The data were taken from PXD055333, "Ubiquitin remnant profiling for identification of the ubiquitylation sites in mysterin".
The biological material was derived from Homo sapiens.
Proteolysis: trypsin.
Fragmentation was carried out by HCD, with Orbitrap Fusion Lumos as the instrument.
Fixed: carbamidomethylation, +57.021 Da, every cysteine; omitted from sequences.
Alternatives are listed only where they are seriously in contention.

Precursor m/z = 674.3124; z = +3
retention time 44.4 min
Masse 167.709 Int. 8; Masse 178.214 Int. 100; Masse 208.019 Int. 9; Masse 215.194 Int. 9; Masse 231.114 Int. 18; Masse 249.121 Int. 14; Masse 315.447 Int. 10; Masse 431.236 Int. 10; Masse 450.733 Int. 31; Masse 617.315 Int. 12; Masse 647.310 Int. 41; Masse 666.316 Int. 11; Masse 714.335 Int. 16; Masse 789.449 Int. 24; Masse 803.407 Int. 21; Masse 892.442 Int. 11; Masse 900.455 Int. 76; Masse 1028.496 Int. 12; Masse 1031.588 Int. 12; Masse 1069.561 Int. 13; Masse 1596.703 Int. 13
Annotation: a2+ 249.121; y3+ 431.236; y8++ 450.733; y5+ 647.310; y7+ 803.407; y8+ 900.455; y9+ 1028.496
Hits: {"EFEEESK[GG]QPGVSEQQR": "strong, 90%"}
Modifications: a diglycine remnant of ubiquitin on K7
Formula: C83H129N25O34
Theoretical neutral mass: 2019.9134 Da
Neutral mass: 2019.915 Da
Order not fixed by the main ion series: E1-K7, G10-V11, S12-E13, Q14-R16